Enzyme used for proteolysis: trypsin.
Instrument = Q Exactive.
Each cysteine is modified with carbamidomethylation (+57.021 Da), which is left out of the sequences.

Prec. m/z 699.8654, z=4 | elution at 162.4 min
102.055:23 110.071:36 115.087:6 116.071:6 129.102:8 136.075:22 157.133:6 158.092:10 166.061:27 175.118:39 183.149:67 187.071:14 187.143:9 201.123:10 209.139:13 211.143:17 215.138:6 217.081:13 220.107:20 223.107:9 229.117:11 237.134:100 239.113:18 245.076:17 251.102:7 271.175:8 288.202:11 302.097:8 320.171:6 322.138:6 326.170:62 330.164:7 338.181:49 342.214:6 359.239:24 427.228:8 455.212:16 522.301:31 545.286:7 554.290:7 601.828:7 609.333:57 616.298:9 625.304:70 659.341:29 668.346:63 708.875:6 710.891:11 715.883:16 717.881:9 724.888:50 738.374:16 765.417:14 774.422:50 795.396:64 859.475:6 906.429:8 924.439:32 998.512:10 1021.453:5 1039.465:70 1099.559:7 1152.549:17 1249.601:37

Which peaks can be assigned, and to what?
imm(E) 102.055
imm(H) 110.071
imm(Y) 136.075
y1-NH3 158.092
y1 175.118
int(PI-CO) 183.149
int(EG) 187.071
int(TI-CO) 187.143
int(ID-CO) 201.123
a2 209.139
int(PI) 211.143
int(TI) 215.138
int(ES) 217.081
int(SY-CO) 223.107
int(ID) 229.117
b2 237.134
int(HT) 239.113
int(DE) 245.076
int(SY) 251.102
y2-NH3 271.175
y2 288.202
int(DEG) 302.097
b3-H2O 320.171
int(SYA) 322.138
int(PID) 326.170
int(TID) 330.164
b3 338.181
y3-NH3 342.214
y3 359.239
int(PSNK) 427.228
int(PIDE) 455.212
y4 522.301
b10-H2O^2+ 545.286
b10^2+ 554.290
b11-H2O^2+ 601.828
y5 609.333
y11-H2O^2+ 616.298
y11^2+ 625.304
b12-H2O^2+ 659.341
b12^2+ 668.346
b13-H2O^2+ 715.883
b13^2+ 724.888
y6 738.374
b14-H2O^2+ 765.417
b14^2+ 774.422
y7 795.396
b8-H2O 859.475
y8-H2O 906.429
y8 924.439
y9-H2O 1021.453
y9 1039.465
y10 1152.549
y11 1249.601

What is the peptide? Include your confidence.
VHTPSNKIETIDIVPIDEGESYALR (confidence 0.99)

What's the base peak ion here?
At m/z 237.134 the ion is b2, which denotes the first 2 residues (VH), charge 1+.

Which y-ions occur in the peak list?
y1, y2, y3, y4, y5, y6, y7, y8, y9, y10 and y11.

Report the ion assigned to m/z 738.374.
m/z 738.374 is labelled y6, which refers to the last 6 residues (ESYALR), charge 1+.